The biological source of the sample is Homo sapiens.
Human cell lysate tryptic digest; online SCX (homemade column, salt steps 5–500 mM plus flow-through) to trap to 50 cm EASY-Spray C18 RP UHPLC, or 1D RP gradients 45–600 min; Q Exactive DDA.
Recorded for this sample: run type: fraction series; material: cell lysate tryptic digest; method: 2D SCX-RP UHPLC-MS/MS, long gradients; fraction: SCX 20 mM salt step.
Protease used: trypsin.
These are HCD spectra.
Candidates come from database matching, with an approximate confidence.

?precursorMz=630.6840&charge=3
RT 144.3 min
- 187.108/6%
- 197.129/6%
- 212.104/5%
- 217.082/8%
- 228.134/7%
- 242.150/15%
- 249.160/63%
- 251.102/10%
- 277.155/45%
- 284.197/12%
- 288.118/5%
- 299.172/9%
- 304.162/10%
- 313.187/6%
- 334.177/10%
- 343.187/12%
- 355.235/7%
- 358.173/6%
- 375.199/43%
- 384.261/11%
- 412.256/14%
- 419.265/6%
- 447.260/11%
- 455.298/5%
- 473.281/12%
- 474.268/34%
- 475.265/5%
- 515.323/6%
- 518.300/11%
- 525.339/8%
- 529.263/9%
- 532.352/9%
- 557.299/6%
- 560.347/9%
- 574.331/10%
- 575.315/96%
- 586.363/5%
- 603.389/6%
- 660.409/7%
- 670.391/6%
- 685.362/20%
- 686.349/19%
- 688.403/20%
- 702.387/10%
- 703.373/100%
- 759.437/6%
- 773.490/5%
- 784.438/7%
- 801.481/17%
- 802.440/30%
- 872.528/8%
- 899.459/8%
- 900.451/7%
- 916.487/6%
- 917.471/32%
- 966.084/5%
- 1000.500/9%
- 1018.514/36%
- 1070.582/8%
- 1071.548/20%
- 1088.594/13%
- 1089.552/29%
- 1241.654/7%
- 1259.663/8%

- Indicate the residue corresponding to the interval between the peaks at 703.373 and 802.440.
  The gap comes to 99.067. The residue that fits is valine (V), residue mass 99.068.

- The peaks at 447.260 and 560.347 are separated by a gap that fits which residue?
  They sit 113.087 apart, and that matches leucine or isoleucine (L/I) (residue mass 113.084).

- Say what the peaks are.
  304.162 is y2+ +Q[Deamidated]R; 375.199 is y3+ +A; 474.268 is y4+ +V; 575.315 is y5+ +T; 703.373 is y6+ +Q; 802.440 is y7+ +V; 917.471 is y8+ +D; 1018.514 is y9+ +T; 1089.552 is y10+ +A; 1259.663 is y12+ +GL; 277.155 is b2+ +LY; 447.260 is b4+ +IG; 560.347 is b5+ +L; 688.403 is b7+ +AG; 801.481 is b8+ +L; 872.528 is b9+ +A; 1088.594 is b11+ +TD; 358.173 is y3-NH3+; 557.299 is y5-H2O+; 685.362 is y6-H2O+; 686.349 is y6-NH3+; 343.187 is y6-H2O++; 784.438 is y7-H2O+; 899.459 is y8-H2O+; 900.451 is y8-NH3+; 1000.500 is y9-H2O+; 1071.548 is y10-H2O+; 1241.654 is y12-H2O+; 670.391 is b7-H2O+; 1070.582 is b11-H2O+; 249.160 is a2+; 419.265 is a4+; 532.352 is a5+; 660.409 is a7+; 773.490 is a8+; 217.082 is TD internal; 228.134 is VQ internal; 242.150 is GLA internal; 284.197 is IGL internal; 288.118 is ATD internal; 299.172 is GLAG internal; 313.187 is AGLA internal; 334.177 is YIG internal; 355.235 is IGLA internal

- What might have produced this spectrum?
  LYIGLAGLATDVQTVAQ[Deamidated]R - 99%

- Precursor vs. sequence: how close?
  The error is +2.3 ppm, given a calculated m/z of 630.6826.

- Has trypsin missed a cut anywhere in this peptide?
  Zero missed sites.

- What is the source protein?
  Proteasome subunit beta type-3 (PSMB3, P49720), residues 49 to 66.